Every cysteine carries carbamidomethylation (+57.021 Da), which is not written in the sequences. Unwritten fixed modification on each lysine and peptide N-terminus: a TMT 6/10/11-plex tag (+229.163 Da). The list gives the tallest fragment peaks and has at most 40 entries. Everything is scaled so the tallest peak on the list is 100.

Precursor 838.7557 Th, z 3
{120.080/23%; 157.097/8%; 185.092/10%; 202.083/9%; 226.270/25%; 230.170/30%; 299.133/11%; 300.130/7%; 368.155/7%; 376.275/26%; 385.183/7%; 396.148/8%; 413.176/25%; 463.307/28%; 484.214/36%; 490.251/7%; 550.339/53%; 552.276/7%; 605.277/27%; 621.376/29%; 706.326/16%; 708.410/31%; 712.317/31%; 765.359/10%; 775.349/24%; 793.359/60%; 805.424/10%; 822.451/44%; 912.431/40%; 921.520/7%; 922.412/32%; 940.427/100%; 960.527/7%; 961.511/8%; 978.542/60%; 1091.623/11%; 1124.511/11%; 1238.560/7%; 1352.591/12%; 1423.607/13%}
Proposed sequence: MEDTSFPSGGNAIGVNSASSK
Est. probability: 0.99
Modified residues: only the fixed ones
Formula: C100[13C]8H174N26[15N]2O38S
Monoisotopic mass: 2513.2474 Da
Intensity explained: 89%
Bonds covered: 17 of 20
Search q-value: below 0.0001
From protein: Protein enabled homolog (ENAH, Q8N8S7)
Neutral mass: 2513.245 Da
Assignments: {"y1": 376.28, "y2": 463.31, "y3": 550.34, "y4": 621.38, "y5": 708.41, "y6": 822.45, "y7": 921.52, "y8": 978.54, "y9": 1091.62, "b2": 490.25, "b3": 605.28, "b4": 706.33, "b5": 793.36, "b6": 940.43, "b8": 1124.51, "b10": 1238.56, "b11": 1352.59, "y6-NH3": 805.42, "y8-H2O": 960.53, "y8-NH3": 961.51, "b5-H2O": 775.35, "b6-H2O": 922.41, "a5": 765.36, "a6": 912.43, "GV internal": 157.10, "PS internal": 185.09, "NS internal": 202.08, "PSGG internal": 299.13, "GGNA internal": 300.13, "PSGGN internal": 413.18, "PSGGNA internal": 484.21, "F immonium": 120.08, "cleaved tag": 230.17}

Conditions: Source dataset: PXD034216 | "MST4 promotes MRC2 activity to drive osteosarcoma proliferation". The sample is from Homo sapiens. The sample: strain: SaOS-2; material: osteosarcoma cells; tmt mix: MST4 overexpression and empty vector control, three replicates each. Digestion: trypsin. Peptides were fragmented with HCD and the spectra were recorded on Orbitrap Fusion.